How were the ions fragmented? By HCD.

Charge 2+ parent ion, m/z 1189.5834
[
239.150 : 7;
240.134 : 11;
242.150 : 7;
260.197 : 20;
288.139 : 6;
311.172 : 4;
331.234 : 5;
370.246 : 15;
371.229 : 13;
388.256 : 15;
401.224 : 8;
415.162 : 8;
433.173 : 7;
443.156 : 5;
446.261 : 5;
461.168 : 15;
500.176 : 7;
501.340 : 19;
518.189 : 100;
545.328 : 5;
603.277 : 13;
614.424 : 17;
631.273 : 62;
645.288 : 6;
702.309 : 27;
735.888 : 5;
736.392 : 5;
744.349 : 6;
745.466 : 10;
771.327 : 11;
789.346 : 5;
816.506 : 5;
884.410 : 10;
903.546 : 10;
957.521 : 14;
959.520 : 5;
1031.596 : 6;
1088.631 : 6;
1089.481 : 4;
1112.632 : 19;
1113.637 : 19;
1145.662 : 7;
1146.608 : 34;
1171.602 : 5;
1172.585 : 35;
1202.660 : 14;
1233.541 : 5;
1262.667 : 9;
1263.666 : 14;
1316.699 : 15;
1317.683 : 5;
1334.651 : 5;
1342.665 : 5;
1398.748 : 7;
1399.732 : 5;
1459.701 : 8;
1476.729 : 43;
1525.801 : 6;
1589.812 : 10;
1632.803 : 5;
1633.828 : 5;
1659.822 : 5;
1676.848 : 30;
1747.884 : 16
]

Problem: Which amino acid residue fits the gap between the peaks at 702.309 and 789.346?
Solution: The two peaks differ by 87.037; this matches serine (S), residue mass 87.032.

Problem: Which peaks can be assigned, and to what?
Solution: 260.197 is y2 +KL | 388.256 is y3 +Q | 501.340 is y4 +I | 614.424 is y5 +L | 745.466 is y6 +M | 816.506 is y7 +A | 1031.596 is y10 +GAS | 1202.660 is y13 +GGG | 1316.699 is y14 +N | 1476.729 is y15 +C[Carbamidomethyl] | 1589.812 is y16 +I | 1676.848 is y17 +S | 1747.884 is y18 +A | 461.168 is b4 | 518.189 is b5 +G | 631.273 is b6 +L | 702.309 is b7 +A | 789.346 is b8 +S | 370.246 is y3-H2O | 371.229 is y3-NH3 | 1459.701 is y15-NH3 | 1659.822 is y17-NH3 | 443.156 is b4-H2O | 500.176 is b5-H2O | 771.327 is b8-H2O | 884.410 is b9-H2O | 433.173 is a4 | 603.277 is a6 | 242.150 is int IQ

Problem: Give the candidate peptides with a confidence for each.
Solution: [Gln->pyro-Glu]-QGEYGLASIC[Carbamidomethyl]NGGGGASAMLIQKL
Confidence in the match: near certain, 99%